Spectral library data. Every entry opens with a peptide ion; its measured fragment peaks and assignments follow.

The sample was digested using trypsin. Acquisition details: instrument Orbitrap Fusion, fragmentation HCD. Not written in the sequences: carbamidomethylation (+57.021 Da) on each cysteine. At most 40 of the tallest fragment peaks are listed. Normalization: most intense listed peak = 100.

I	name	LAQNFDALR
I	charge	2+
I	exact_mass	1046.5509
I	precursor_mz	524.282
mz | rel_int | Ion
:-: | :-: | :-:
101.071 | 37.8 | immonium Q
120.081 | 92.9 | immonium F
129.102 | 47.4 | 
130.086 | 18.0 | 
136.076 | 94.3 | 
143.118 | 23.2 | 
147.113 | 38.3 | 
157.133 | 100.0 | a2
159.076 | 14.8 | int(DA-CO)
175.119 | 55.6 | y1
177.102 | 15.7 | 
185.128 | 58.2 | b2
185.165 | 15.5 | 
187.071 | 20.6 | int(DA)
200.103 | 23.6 | int(AQ)
201.123 | 19.7 | 
233.165 | 16.7 | 
247.108 | 17.0 | 
249.160 | 19.5 | 
288.203 | 23.3 | y2
313.187 | 14.2 | b3
359.240 | 61.1 | y3
423.217 | 54.1 | y7-H2O++
425.223 | 23.2 | 
472.277 | 15.6 | 
474.267 | 58.9 | y4
545.304 | 16.9 | 
621.335 | 50.2 | y5
645.832 | 15.6 | 
681.403 | 22.2 | 
735.378 | 99.2 | y6
738.387 | 23.4 | 
739.391 | 44.4 | 
790.368 | 20.9 | 
846.411 | 32.5 | y7-NH3
850.423 | 19.1 | 
863.435 | 57.8 | y7
867.448 | 30.7 | 
934.472 | 37.7 | y8
938.484 | 22.1 | 
Conf.: 0.99

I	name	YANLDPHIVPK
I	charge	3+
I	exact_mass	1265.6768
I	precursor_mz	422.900
mz | rel_int | Ion
:-: | :-: | :-:
119.049 | 5.7 | 
129.102 | 9.6 | y1-H2O
130.086 | 4.1 | y1-NH3
136.076 | 100.0 | immonium Y
147.044 | 4.7 | 
147.113 | 8.6 | y1
157.133 | 3.6 | 
166.061 | 3.6 | 
169.061 | 3.5 | 
183.113 | 3.5 | 
186.087 | 9.8 | int(AN)
200.139 | 13.4 | int(NL-CO)
207.113 | 32.6 | a2
207.124 | 3.6 | int(PH-CO)
211.107 | 3.4 | 
226.155 | 8.5 | y2-H2O
228.134 | 9.7 | int(NL)
235.107 | 7.5 | b2
235.119 | 26.4 | int(PH)
244.165 | 37.5 | y2
251.150 | 3.6 | int(HI)
254.150 | 3.5 | 
297.192 | 11.3 | y5++
332.208 | 4.8 | 
343.161 | 4.1 | int(NLD)
343.234 | 7.7 | y3
345.718 | 22.5 | y6++
348.203 | 11.5 | int(PHI)
348.226 | 2.8 | 
349.150 | 5.2 | b3
350.218 | 7.2 | int(HIV)
378.213 | 7.0 | 
447.271 | 16.6 | int(PHIV)
456.318 | 4.6 | y4
463.230 | 3.2 | int(LDPH)
562.297 | 3.2 | 
593.376 | 5.4 | y5
664.376 | 5.7 | 
690.428 | 13.7 | y6
805.455 | 4.0 | y7
Conf.: 0.99